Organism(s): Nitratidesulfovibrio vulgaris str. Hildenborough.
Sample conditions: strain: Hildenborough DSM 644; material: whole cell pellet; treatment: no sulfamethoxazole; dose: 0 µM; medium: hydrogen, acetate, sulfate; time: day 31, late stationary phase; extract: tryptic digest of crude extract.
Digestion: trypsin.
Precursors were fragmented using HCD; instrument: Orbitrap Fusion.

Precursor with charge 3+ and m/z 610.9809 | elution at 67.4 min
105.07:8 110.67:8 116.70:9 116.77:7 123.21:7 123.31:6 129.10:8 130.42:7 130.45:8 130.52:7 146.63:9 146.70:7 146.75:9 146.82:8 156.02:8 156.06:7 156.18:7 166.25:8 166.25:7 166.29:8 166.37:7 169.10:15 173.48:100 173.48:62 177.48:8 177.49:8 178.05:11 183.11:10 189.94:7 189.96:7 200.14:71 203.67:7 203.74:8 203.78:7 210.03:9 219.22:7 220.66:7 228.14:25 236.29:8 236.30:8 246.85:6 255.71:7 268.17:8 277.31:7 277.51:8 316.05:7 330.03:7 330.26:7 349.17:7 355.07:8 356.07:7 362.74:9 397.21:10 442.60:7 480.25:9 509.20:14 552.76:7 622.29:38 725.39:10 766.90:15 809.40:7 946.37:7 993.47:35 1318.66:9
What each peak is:
y3 +SDK: 349.17
y4 +C(cam): 509.20
y5 +I: 622.29
y10: 993.47
b2 +NL: 228.14
b7: 725.39
y1-H2O: 129.10
a2: 200.14
internal PAV: 268.17
internal PAVE: 397.21
Proposed sequence: NLPAVETLGGASVIC(cam)SDK [fairly high]
Modified residues: carbamidomethylation on C15
Molecular formula: C77H131N21O28S
Calculated monoisotopic mass: 1829.9193 Da
Bonds covered: 6 of 17
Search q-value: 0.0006
Taxon: Nitratidesulfovibrio vulgaris
Measured neutral mass: 1829.921 Da
Residues the ladder does not order: N1-L2, P3-T7, G9-V13, S16-K18